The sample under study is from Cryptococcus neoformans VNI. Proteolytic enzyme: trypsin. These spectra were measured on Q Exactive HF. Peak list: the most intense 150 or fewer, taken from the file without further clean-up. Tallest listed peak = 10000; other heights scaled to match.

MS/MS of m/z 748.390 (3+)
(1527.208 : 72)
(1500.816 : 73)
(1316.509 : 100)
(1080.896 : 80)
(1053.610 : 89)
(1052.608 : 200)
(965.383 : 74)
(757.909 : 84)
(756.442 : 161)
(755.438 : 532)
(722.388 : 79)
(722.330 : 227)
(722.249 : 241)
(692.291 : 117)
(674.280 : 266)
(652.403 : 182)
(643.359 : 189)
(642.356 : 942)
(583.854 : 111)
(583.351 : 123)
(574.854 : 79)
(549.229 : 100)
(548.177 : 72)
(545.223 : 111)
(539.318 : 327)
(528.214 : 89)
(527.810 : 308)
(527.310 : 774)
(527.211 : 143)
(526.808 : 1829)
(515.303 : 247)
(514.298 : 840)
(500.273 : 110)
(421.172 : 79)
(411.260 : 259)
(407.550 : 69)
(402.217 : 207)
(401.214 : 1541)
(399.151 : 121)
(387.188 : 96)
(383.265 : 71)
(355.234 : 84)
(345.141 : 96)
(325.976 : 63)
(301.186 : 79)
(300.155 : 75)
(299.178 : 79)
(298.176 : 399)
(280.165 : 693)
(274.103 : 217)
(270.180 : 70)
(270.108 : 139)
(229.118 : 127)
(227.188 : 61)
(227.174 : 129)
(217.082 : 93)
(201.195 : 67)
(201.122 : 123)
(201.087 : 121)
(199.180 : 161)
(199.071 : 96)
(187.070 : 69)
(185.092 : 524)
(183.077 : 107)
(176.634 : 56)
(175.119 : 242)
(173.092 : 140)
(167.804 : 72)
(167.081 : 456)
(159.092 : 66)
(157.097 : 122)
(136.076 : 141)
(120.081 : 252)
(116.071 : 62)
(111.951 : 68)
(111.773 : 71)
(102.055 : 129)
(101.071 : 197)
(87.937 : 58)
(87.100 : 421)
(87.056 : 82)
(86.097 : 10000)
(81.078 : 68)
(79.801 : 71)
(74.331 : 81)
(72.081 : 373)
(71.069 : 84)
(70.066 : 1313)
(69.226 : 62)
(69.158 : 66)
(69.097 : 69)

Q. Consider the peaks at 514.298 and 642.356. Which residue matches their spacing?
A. The separation is 128.058, consistent with glutamine (Q) at residue mass 128.059.

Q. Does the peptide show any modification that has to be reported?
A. None.

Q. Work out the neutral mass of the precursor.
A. 2242.148 Da, found by subtracting 1.00728 from the m/z and multiplying the difference by 3.

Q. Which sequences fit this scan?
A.
1) EASEQFSADLLPSLLQLPER (very strong, 99%)

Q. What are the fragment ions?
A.
* 70.066 = P immonium
* 71.069 = P immonium M+1
* 86.097 = L/I immonium
* 87.100 = L/I immonium M+1
* 101.071 = Q immonium
* 102.055 = a1
* 120.081 = F immonium
* 157.097 = int(PS-28)
* 167.081 = int(PS-18)
* 173.092 = a2
* 175.119 = y1
* 183.077 = b2-18
* 185.092 = int(PS)
* 187.070 = int(AD)
* 199.071 = int(SE-18)
* 199.180 = int(LL-28)
* 201.087 = b2
* 201.122 = int(SL)
* 217.082 = int(SE)
* 227.174 = int(LL)
* 229.118 = int(DL)
* 270.108 = b3-18
* 274.103 = int(SAD)
* 280.165 = int(LPS-18)
* 298.176 = int(LPS)
* 299.178 = int(LPS) M+1
* 300.155 = int(ADL)
* 345.141 = int(SEQ)
* 355.234 = int(LLQ)
* 387.188 = int(SADL)
* 399.151 = b4-18
* 401.214 = y3
* 402.217 = y3 M+1
* 411.260 = int(LLPS)
* 421.172 = int(FSAD)
* 514.298 = y4
* 515.303 = y4 M+1
* 526.808 = y9^2+
* 527.211 = b5-18
* 527.310 = y9^2+ M+1
* 527.810 = y9^2+ M+2
* 528.214 = b5-18 M+1
* 539.318 = int(PSLLQ)
* 545.223 = b5
* 583.351 = y10^2+
* 583.854 = y10^2+ M+1
* 642.356 = y5
* 643.359 = y5 M+1
* 652.403 = int(PSLLQL)
* 674.280 = b6-18
* 692.291 = b6
* 755.438 = y6
* 756.442 = y6 M+1
* 965.383 = b9
* 1052.608 = y9
* 1053.610 = y9 M+1

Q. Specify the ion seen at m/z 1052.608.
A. m/z 1052.608 = y9; the last 9 residues (PSLLQLPER), charge 1+.

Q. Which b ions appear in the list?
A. b2, b5, b6 and b9.